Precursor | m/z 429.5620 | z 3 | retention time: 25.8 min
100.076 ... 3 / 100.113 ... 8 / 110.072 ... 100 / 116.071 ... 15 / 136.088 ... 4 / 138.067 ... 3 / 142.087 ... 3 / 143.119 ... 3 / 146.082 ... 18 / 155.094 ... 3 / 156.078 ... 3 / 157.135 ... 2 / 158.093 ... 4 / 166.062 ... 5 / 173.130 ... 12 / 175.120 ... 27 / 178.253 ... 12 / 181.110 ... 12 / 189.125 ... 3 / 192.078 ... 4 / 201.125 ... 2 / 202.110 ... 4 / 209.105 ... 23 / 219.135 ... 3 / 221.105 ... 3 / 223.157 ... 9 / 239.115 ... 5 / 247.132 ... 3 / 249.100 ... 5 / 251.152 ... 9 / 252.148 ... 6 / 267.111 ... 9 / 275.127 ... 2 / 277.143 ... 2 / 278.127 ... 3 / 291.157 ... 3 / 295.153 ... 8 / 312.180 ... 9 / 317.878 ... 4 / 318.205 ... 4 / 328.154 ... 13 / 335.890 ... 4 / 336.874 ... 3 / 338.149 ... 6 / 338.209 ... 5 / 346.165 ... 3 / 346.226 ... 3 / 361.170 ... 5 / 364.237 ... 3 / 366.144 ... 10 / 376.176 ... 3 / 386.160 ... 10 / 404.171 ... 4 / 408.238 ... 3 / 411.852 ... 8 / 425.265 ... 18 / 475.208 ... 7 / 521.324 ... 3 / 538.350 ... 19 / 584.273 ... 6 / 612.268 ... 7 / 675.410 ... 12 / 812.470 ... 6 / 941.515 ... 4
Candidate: HAHEHHIIHR (0.99)
Chemical formula: C56H83N23O13
Explained intensity: 67%
Bonds covered: 8 of 9
Source protein: non-specific serine/threonine protein kinase (Dhaf_3844, B8FS72)
Stretches of unproven order: H1-A2
Ion assignments: 110.072 (H immonium), 158.093 (y(1)-NH3), 175.120 (y(1)), 181.110 (a(2)), 209.105 (b(2)), 223.157 (int(HI-CO)), 239.115 (int(HE-CO)), 247.132 (int(HH-CO)), 249.100 (int(HE-H2O)), 251.152 (int(HI)), 267.111 (int(HE)), 275.127 (int(HH)), 295.153 (y(2)-NH3), 312.180 (y(2)), 328.154 (b(3)-H2O), 338.149 (int(AHE)), 338.209 (y(5)^2), 346.165 (b(3)), 364.237 (int(HII)), 386.160 (int(HEH-H2O)), 404.171 (int(HEH)), 408.238 (y(3)-NH3), 425.265 (y(3)), 475.208 (b(4)), 521.324 (y(4)-NH3), 538.350 (y(4)), 584.273 (a(5)), 612.268 (b(5)), 675.410 (y(5)), 812.470 (y(6)), 941.515 (y(7))

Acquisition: Sample source (organism): Desulfitobacterium hafniense DCB-2. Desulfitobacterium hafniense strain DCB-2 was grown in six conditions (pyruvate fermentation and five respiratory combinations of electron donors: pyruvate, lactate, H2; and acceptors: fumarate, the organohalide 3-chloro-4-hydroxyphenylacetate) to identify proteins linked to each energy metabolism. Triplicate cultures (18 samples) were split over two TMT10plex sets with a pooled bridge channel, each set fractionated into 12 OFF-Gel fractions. The sample: strain: DCB-2; material: cells; extract: OFF-Gel peptide fraction; fraction: 09. Enzymatic digestion was performed using trypsin. Measured on Orbitrap Fusion Lumos (HCD).